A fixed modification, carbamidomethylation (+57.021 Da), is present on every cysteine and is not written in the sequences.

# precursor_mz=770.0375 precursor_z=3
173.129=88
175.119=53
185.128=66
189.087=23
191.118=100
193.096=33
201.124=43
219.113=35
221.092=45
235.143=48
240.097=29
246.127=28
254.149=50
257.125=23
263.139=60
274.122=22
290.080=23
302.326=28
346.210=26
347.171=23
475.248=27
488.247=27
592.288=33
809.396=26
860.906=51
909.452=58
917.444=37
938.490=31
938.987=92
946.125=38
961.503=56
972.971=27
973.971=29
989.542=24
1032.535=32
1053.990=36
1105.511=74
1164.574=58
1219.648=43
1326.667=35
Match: AFQQLGEAHFM[Oxidation]APEFIEAGAK (fairly high)
Molecular formula: C105H154N26O31S | Calculated mass: 2307.0994 Da | Error: -3.8 ppm | Explained intensity: 27% | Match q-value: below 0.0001 | Stretches of unproven order: A1-F2, Q4-M11, P13-F15, A18-K21
Fragment matches: a_2 (191.118); y_2-NH3 (201.124); b_2 (219.113); y_4 (346.210); b_3 (347.171); y_5 (475.248); b_15++ (860.906); b_16++ (917.444); y_9 (961.503); y_18-NH3++ (972.971); y_10 (1032.535)

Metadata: Source species: Giardia duodenalis assemblage B. Sample details: strain: WBC6; material: trophozoites; genotype: wild type (untransfected); medium: modified TYI-S-33. Proteins were digested with trypsin. Data were collected with HCD fragmentation on Q Exactive HF.